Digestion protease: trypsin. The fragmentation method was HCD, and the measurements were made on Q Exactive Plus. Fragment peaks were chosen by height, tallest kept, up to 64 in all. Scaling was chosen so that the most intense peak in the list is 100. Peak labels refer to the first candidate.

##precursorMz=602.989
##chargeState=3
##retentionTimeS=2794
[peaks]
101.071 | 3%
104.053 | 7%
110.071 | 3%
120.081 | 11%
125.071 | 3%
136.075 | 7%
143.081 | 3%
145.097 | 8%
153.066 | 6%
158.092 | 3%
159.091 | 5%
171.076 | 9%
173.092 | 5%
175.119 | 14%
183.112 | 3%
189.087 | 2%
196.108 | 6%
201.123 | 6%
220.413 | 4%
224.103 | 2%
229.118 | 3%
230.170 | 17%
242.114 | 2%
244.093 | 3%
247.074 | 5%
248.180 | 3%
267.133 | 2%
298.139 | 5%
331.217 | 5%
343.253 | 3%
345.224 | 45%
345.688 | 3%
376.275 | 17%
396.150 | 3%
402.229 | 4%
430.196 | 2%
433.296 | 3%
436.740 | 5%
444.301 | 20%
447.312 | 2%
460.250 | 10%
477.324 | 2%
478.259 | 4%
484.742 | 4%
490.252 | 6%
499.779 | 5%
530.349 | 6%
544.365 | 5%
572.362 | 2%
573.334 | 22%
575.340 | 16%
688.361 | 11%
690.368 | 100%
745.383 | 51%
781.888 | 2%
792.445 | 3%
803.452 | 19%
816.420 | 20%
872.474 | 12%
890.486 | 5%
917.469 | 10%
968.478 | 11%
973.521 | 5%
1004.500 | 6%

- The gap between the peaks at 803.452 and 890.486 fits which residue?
  gap=87.034; residue=serine (S); residue mass=87.032

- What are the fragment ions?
  y1 = 175.119 | y3 = 345.224 | y4 = 460.250 | y5 = 573.334 | y6 = 688.361 | y7 = 745.383 | y8 = 816.420 | y9 = 917.469 | y10 = 1004.500 | b1 = 331.217 | b2 = 444.301 | b3 = 575.340 | b4 = 690.368 | b5 = 803.452 | b6 = 890.486 | y1-NH3 = 158.092 | b6-H2O = 872.474 | b7-H2O = 973.521 | TA-CO internal = 145.097 | ST-H2O internal = 171.076 | TA internal = 173.092 | LS-H2O internal = 183.112 | ST internal = 189.087 | LS internal = 201.123 | DL internal = 229.118 | AGD internal = 244.093 | MD internal = 247.074 | imm(M) = 104.053 | tag ion = 230.170

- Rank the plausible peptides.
  [+229.1629]-TIMDLSTAGDLDGIR - very strong, 99%

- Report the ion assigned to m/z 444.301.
  m/z 444.301, ion b2, the first 2 residues (TI), charge 1+.